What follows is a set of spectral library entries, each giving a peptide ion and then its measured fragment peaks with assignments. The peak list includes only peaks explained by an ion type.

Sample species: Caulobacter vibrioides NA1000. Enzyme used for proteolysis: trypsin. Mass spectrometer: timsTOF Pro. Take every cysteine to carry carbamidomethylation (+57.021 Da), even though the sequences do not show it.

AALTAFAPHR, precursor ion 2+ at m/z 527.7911
BEGIN PEAKS
'256.162','2' [b(3)];
'295.148','4' [y(2)-NH3];
'320.157','3' [int. TAF];
'339.203','13' [b(4)-H2O];
'391.205','6' [y(7)-H2O(2+)];
'392.202','17' [y(3)-NH3];
'400.211','2' [y(7)(2+)];
'409.230','31' [y(3)];
'463.238','5' [y(4)-NH3];
'480.266','34' [y(4)];
'483.264','4' [y(9)-H2O(2+)];
'610.304','3' [y(5)-NH3];
'627.332','90' [y(5)];
'698.370','100' [y(6)];
'782.385','6' [y(7)-NH3];
'799.418','82' [y(7)];
'894.488','20' [y(8)-H2O];
'912.502','12' [y(8)]
END PEAKS
Confidence: 0.99